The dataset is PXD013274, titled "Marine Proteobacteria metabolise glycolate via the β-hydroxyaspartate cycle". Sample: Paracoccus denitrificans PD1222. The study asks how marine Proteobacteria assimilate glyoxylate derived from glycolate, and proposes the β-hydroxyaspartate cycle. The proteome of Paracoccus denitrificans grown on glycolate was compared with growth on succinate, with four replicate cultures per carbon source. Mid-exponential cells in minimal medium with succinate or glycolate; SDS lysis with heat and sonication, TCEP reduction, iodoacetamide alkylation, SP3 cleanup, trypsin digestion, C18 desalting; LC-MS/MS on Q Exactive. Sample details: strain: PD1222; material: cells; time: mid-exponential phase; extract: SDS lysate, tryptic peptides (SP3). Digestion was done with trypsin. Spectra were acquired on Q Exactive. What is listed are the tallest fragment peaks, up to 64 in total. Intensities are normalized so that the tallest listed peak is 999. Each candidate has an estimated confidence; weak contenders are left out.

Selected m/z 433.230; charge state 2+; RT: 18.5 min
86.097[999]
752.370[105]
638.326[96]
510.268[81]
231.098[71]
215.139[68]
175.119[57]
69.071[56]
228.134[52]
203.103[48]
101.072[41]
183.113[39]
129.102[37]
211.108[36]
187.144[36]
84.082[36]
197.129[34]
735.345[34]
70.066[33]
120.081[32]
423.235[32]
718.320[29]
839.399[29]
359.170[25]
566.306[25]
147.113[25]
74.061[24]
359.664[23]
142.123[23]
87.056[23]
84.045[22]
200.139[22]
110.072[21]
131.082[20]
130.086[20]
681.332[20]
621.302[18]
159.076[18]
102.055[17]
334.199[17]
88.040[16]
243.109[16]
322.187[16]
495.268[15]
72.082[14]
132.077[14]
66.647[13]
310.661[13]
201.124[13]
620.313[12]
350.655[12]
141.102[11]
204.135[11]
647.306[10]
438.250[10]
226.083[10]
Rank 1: INQSTFR - very high, 99%
Intensity explained: 65%; From protein: Cobyrinic acid a,c-diamide synthase (Pden_2913, A1B653); Taxon: Paracoccus denitrificans; Residues the ladder does not order: none
Peak labels: 175.119 [y1], 322.187 [y2], 423.235 [y3], 510.268 [y4], 638.326 [y5], 752.370 [y6], 228.134 [b2], 620.313 [y5-H2O], 621.302 [y5-NH3], 310.661 [y5-H2O(2+)], 735.345 [y6-NH3], 211.108 [b2-NH3], 200.139 [a2], 243.109 [internal NQ], 74.061 [imm T], 84.045 [imm Q-NH3], 86.097 [imm L/I], 87.056 [imm N], 101.072 [imm Q], 120.081 [imm F]
Likely co-fragmented peptide: ITEISADAGPHGK, 3+, precursor 432.56. Ions: 147.113 [y1], 204.135 [y2], 215.139 [b2], 438.250 [y4], 495.268 [y5], 566.306 [y6], 681.332 [y7], 839.399 [y9]